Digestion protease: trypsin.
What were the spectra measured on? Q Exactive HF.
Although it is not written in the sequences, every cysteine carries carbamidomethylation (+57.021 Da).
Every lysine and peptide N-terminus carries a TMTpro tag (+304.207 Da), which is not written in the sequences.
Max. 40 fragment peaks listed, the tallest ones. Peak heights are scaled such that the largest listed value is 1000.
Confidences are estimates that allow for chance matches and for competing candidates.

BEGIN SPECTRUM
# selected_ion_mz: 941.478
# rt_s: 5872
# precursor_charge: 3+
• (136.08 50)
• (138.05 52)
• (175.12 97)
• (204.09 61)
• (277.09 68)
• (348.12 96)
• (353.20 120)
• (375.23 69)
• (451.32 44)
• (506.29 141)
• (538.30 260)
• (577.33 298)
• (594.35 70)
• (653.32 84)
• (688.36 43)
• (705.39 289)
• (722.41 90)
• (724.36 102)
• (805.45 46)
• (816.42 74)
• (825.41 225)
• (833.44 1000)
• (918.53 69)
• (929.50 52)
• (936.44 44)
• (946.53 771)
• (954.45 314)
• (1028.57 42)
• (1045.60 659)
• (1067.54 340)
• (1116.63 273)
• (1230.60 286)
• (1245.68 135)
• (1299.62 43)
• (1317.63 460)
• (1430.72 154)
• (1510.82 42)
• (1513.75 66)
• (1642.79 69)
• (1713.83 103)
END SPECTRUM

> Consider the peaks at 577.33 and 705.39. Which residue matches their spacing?
The peaks are 128.06 apart, matching glutamine (Q) with residue mass 128.06.

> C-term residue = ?
The residue is arginine (R).

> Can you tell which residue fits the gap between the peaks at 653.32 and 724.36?
Here the gap is 71.04, a match for alanine (A) with its residue mass of 71.04.

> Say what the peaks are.
mz,ion
136.08,immonium Y
175.12,y1
277.09,int. EM[Oxidation]
348.12,int. AEM[Oxidation]
375.23,y3
506.29,b2
538.30,y4
577.33,b3
653.32,y5
688.36,b4-NH3
705.39,b4
724.36,y6
805.45,a5
816.42,b5-NH3
825.41,y7
833.44,b5
918.53,a6
929.50,b6-NH3
936.44,y8-H2O
946.53,b6
954.45,y8
1028.57,b7-NH3
1045.60,b7
1067.54,y9
1116.63,b8
1230.60,y10
1245.68,b9
1299.62,y11-H2O
1317.63,y11
1430.72,y12
1513.75,y13-CH4SO
1642.79,y14-CH4SO
1713.83,y15-CH4SO

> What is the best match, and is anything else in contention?
1) SNAQQIVAEM[Oxidation]LSYLETADYSIR (0.99)